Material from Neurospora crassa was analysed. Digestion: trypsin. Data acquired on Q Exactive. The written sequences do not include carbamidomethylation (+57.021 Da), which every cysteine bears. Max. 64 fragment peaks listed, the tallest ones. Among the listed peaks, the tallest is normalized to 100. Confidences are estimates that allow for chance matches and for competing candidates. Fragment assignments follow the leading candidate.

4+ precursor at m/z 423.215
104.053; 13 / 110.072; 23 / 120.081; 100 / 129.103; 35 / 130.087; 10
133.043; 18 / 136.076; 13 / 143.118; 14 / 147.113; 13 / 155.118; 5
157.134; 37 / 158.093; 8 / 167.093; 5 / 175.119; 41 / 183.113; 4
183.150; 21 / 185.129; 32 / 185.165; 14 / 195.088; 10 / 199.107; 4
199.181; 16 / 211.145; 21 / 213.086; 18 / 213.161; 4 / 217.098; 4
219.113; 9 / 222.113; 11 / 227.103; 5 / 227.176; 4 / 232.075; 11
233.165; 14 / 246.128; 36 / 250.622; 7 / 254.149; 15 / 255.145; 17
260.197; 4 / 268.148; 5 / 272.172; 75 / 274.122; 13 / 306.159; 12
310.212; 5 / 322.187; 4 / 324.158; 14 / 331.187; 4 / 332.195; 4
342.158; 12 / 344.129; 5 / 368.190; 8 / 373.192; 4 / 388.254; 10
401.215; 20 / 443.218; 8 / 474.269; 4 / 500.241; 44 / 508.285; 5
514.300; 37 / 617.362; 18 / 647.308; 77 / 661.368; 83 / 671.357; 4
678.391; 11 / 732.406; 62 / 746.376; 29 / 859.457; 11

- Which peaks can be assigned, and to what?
  175.119 y1+ +R, 306.159 y2+ +M, 443.218 y3+ +H, 222.113 y3++, 500.241 y4+ +G, 250.622 y4++, 647.308 y5+ +F, 324.158 y5++, 746.376 y6+ +V, 859.457 y7+ +L, 129.103 b2++ +KK, 671.357 b6+, 158.093 y1-NH3+, 342.158 int FGH, 344.129 int PDM, 373.192 int CLV, 104.053 M immonium, 110.072 H immonium, 120.081 F immonium, 133.043 C(cam) immonium

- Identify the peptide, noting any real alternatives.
  KKPDMACLVFGHMR, 99%